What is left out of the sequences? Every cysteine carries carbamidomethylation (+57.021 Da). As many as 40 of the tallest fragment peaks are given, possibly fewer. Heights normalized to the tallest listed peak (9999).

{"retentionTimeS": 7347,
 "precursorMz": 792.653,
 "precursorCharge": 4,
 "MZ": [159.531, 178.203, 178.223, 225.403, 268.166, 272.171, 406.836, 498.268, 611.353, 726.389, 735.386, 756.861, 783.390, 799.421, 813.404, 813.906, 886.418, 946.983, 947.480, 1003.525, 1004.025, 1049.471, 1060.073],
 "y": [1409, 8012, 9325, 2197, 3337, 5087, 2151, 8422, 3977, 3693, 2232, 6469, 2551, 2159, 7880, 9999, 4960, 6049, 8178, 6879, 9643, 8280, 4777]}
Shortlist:
* KSCHTGLGRSAGWNIPIGLLYCDLPEPR (90%)
PTMs: only the fixed ones; Calculated mass: 3166.5804 Da; Share of listed intensity explained: 74%; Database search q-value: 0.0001; Precursor neutral mass: 3166.583 Da; Stretches of unproven order: K1-N14, P16-G18, C22-D23, P25-E26, P27-R28
Peak annotations: internal-PIG (268.166); y(2) (272.171); y(4) (498.268); y(5) (611.353); b(14) 2+ (756.861); b(15) 2+ (813.404); b(15) 2+ isotope (813.906); y(7) (886.418); b(18) 2+ (946.983); b(18) 2+ isotope (947.480); b(19) 2+ (1003.525); b(19) 2+ isotope (1004.025); y(8) (1049.471); b(20) 2+ (1060.073)

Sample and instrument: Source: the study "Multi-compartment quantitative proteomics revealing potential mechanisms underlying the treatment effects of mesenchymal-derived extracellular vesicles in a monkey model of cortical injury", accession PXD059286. Source organism: Macaca mulatta. Proteolytic enzyme: trypsin. Fragmentation by HCD; spectra measured on Orbitrap Fusion Lumos.